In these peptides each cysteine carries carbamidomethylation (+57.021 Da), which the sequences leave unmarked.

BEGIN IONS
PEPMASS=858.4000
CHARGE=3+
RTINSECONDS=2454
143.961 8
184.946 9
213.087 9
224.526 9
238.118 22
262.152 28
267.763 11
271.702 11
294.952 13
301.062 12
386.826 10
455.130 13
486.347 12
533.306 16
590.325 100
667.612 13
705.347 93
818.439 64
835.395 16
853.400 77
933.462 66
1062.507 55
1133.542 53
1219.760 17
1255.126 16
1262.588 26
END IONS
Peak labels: 262.152 is y2, 533.306 is y5, 590.325 is y6, 705.347 is y7, 818.439 is y8, 835.395 is b7-H2O, 853.400 is b7, 933.462 is y9, 1062.507 is y10, 1133.542 is y11, 1262.588 is y12
Assignment: LQQHQSMPGTMAEAEDLDGGTLSR isolated at M+1, 0.90
Elemental formula: C104H170N32O40S2 | Share of listed intensity explained: 76% | From protein: Exocyst complex component 1 (EXOC1, Q9NV70) | Measured neutral mass: 2572.178 Da (M+1 peak) | Residues whose order the peaks leave open: L1-M7, P8-A12, G20-L22, S23-R24

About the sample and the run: Material from Homo sapiens was analysed. The proteins underwent trypsin digestion. The peptide ions were fragmented by HCD.